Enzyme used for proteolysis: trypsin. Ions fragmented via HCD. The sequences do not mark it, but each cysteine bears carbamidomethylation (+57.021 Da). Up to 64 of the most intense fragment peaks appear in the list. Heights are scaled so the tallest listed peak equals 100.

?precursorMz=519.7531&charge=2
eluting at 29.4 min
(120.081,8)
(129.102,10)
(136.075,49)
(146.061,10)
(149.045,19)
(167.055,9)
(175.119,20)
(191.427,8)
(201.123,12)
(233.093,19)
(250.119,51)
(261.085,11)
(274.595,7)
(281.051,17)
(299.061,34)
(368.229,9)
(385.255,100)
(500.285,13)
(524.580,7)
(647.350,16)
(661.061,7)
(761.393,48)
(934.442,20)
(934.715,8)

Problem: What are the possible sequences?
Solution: NYNFDPIR
Confidence in the match: 0.99
Alternative assignments: nothing close

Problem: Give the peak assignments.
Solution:
175.12: y1
385.26: y3
500.29: y4
647.35: y5
761.39: y6
368.23: y3-NH3
261.09: b2-NH3
250.12: a2
120.08: imm F
136.08: imm Y